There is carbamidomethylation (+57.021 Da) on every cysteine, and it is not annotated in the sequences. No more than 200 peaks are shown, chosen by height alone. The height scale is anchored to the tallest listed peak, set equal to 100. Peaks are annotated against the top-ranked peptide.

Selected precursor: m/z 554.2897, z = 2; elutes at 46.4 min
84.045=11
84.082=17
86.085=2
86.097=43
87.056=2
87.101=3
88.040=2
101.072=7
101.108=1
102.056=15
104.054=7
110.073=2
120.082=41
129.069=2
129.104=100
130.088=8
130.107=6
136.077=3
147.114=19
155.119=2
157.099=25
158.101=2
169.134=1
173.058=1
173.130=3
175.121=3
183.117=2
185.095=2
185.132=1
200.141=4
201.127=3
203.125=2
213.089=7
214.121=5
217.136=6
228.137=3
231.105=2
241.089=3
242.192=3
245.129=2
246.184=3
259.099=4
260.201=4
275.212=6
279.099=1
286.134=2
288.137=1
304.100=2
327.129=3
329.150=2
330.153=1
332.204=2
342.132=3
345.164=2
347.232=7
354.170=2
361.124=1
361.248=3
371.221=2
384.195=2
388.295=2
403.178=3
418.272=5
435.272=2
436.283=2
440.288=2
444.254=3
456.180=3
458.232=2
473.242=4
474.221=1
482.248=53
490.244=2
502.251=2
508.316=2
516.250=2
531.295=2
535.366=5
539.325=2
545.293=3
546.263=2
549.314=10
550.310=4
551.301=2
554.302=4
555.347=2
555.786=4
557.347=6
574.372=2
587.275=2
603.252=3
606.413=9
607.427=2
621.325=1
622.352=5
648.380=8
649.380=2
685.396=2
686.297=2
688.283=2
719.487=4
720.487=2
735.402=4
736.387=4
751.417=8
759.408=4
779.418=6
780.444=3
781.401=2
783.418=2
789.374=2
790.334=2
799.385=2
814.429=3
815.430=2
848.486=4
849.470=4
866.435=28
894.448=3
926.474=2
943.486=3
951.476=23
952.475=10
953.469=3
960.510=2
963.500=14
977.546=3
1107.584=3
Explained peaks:
84.082 → imm. K-17
88.040 → imm. D
101.108 → imm. K
104.054 → imm. M
129.104 → a2
130.088 → y1-17
130.107 → a2+i
147.114 → y1
157.099 → b2
158.101 → b2+i
214.121 → b3
246.184 → y2
304.100 → internal GDM
329.150 → b4
347.232 → y3
418.272 → y4
549.314 → y5
648.380 → y6
649.380 → y6+i
779.418 → y7
894.448 → y8
951.476 → y9
952.475 → y9+i
Peptide: GVGDMVMATVK
Certainty: almost certain, 99%
Could also be: nothing close
PTMs: none
Monoisotopic mass: 1106.5464 Da
Matched intensity: 37%
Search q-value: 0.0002
Taxon: Homo sapiens

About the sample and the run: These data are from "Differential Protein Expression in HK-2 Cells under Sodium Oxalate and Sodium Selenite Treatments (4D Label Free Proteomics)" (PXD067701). Origin (species): Homo sapiens. Recorded for this sample: strain: HK-2; material: cells. Cleavage enzyme: trypsin. The peptide ions were fragmented by HCD; the mass spectrometer was Q Exactive.